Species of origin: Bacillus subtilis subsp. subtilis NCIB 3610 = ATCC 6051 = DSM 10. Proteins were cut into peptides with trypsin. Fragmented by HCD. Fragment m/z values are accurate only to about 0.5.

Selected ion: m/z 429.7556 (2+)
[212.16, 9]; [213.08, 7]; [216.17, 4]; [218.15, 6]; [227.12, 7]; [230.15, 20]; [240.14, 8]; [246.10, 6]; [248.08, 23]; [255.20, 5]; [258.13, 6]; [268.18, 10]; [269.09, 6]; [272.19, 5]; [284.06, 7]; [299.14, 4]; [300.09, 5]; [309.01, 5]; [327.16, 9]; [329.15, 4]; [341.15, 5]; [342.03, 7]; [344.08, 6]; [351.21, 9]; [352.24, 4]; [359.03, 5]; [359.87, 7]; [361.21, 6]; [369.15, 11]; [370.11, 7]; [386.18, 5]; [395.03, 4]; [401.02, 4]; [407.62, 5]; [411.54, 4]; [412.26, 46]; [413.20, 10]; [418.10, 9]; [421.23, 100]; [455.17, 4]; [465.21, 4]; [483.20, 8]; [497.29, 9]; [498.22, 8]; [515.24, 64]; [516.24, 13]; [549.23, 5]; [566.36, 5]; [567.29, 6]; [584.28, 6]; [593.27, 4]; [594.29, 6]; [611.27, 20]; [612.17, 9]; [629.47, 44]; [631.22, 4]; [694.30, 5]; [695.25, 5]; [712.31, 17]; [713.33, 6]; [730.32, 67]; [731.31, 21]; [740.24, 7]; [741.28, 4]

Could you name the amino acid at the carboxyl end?
K (lysine).

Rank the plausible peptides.
KTNPGLTK
Estimated confidence: high, 99%

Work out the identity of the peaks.
421.23 p-H2O^2, 730.32 y7, 515.24 y5, 629.47 y6, 248.08 y2, 731.31 y7 isotope, 230.15 b2, 611.27 b6, 712.31 b7, 516.24 y5 isotope, 327.16 b3-NH3, 497.29 y5-H2O, 212.16 b2-H2O, 418.10 y4, 612.17 b6 isotope, 594.29 b6-NH3, 344.08 b3, 361.21 y3, 695.25 b7-NH3, 694.30 b7-H2O, 593.27 b6-H2O

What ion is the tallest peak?
m/z 421.23 is labelled p-H2O^2, which refers to the whole peptide after loss of water.